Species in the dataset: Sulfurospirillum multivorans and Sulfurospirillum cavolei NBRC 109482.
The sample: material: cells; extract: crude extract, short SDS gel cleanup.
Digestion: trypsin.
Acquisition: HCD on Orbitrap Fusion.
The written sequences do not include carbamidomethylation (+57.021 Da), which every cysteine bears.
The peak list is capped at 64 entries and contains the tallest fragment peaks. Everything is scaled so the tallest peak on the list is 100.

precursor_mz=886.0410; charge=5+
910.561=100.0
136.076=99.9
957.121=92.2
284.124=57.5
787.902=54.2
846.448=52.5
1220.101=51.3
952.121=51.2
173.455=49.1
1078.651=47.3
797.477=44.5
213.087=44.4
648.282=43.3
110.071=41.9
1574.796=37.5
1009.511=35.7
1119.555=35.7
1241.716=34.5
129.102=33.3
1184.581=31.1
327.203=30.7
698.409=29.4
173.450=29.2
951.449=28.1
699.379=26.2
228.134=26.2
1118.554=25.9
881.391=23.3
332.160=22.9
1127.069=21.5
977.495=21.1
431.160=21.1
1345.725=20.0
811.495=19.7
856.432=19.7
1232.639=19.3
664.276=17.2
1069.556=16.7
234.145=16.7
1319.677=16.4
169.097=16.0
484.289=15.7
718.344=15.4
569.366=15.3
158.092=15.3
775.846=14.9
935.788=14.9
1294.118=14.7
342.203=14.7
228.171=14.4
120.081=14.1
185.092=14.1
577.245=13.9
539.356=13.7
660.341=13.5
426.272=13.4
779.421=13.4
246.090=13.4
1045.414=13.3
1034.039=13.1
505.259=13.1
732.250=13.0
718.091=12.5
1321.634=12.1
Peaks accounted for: 234.145 = y2 +SK | 484.289 = y4 +HI | 699.379 = y6 +TN | 846.448 = y7 +F | 1009.511 = y8 +Y | 505.259 = y8^2 | 1319.677 = y11 +PNV | 660.341 = y11^2 | 1574.796 = y14 +PGT | 787.902 = y14^2 | 856.432 = y15^2 +H | 977.495 = y17^2 +EI | 1034.039 = y18^2 +I | 1069.556 = y19^2 +A | 1127.069 = y20^2 +D | 1184.581 = y21^2 +D | 1220.101 = y22^2 +A | 957.121 = y26^3 | 228.171 = b2 +VK | 569.366 = b5 +VEL | 698.409 = b6 +E | 797.477 = b7 +V | 910.561 = b8 +L | 1078.651 = b10 +PA | 1241.716 = b11 +Y | 779.421 = b14^2 +MNA | 129.102 = y1-H2O | 1118.554 = y20-NH3^2 | 169.097 = int(PA) | 185.092 = int(PD-CO) | 213.087 = int(PD) | 246.090 = int(MN) | 284.124 = int(APD) | 332.160 = int(PAY) | 342.203 = int(VEL) | 431.160 = int(PDAM[+15.9949]) | 577.245 = int(PAYMN) | 648.282 = int(PAYMNA) | 110.071 = Imm-H | 120.081 = Imm-F | 136.076 = Imm-Y
Assignment: VKVELEVLPAYMNAPDAM[+15.9949]ADDAIEIHPGTPNVYFTNHISK [85%] / VKVELEVLPAYM[+15.9949]NAPDAMADDAIEIHPGTPNVYFTNHISK [15%]
The fragments leave the site open.
Mods: oxidation on M18
Formula: C198H305N49O62S2
Bond coverage: 22 of 39
Protein match: Aldehyde oxidoreductase (SMUL_2101, A0AA86AMD8)
Protein's organism: Sulfurospirillum multivorans
Precursor neutral mass: 4425.169 Da
Order taken from the database: V1-K2, V3-L5, P9-A10, M12-A14, P15-M18, E24-I25, P27-T29, P30-V32, T35-N36, H37-I38, S39-K40